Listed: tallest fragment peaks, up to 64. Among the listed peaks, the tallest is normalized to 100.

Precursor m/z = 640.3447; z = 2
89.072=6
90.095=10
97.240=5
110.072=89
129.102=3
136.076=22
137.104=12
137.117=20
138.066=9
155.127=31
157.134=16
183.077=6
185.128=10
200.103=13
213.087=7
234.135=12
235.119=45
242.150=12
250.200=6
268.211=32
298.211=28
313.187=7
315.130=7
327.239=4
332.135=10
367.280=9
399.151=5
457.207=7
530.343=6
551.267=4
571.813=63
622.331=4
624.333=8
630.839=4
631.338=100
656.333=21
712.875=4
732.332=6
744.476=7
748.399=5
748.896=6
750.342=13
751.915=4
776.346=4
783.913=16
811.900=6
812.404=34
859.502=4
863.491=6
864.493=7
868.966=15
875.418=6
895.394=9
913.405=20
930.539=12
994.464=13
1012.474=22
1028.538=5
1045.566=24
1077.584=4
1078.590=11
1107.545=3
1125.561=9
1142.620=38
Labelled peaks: 155.127 y1, 268.211 y2, 367.280 y3, 530.343 y4, 744.476 y6, 859.502 y7, 930.539 y8, 1045.566 y9, 1142.620 y10, 571.813 y10++, 235.119 b2, 750.342 b7, 913.405 b8, 457.207 b8++, 1012.474 b9, 1125.561 b10, 137.117 y1-H2O, 250.200 y2-H2O, 1028.538 y9-NH3, 332.135 b3-H2O, 732.332 b7-H2O, 895.394 b8-H2O, 994.464 b9-H2O, 1107.545 b10-H2O, 631.338 p-H2O++, 213.087 internal PD, 399.151 internal PDAD, 110.072 imm. H, 136.076 imm. Y
Candidate sequences:
1. HPDADTLYVLK[+8.0142], 0.99
Molecular formula: C52[13C]6H90N12[15N]2O18; Calculated mass: 1278.6700 Da; Matched intensity: 66%; Bond coverage: 9 of 10; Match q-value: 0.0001; Protein match: Tyrosine--tRNA ligase (TyrRS, Q9VV60); Position in protein: 380-390; Observed mass: 1278.675 Da

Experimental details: The sample originates from Drosophila melanogaster. Experimental condition: strain: S2R+; material: cells; silac mix: Hakai knockdown (heavy) vs lacZ control knockdown (light), forward. The protein sample was treated with trypsin for digestion. Tandem mass spectra were obtained on Q Exactive Plus by means of HCD fragmentation.